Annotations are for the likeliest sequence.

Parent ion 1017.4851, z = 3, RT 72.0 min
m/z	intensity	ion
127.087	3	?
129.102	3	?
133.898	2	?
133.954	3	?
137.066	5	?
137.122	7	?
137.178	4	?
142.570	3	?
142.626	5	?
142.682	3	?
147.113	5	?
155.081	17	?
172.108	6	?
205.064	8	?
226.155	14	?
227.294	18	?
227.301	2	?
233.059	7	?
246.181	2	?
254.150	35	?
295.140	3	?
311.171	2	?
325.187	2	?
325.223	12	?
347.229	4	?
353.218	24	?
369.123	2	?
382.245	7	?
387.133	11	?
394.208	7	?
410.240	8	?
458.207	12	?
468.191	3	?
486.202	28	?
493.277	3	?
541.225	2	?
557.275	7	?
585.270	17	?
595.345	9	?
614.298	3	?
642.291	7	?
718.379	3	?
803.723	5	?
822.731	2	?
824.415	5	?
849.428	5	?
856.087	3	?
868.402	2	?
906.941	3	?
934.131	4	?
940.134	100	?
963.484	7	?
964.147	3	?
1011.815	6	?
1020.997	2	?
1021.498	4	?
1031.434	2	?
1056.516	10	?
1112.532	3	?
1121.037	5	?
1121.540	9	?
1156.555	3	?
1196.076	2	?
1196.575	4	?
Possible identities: unassigned

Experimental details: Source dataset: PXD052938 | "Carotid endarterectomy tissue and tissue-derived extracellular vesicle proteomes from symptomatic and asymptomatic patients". organism=Homo sapiens. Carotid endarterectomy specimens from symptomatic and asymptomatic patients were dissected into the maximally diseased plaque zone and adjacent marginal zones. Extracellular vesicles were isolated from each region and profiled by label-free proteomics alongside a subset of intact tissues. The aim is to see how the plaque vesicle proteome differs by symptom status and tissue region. The proteins had been digested by trypsin. MS2 spectra: HCD, acquired on Orbitrap Exploris 480.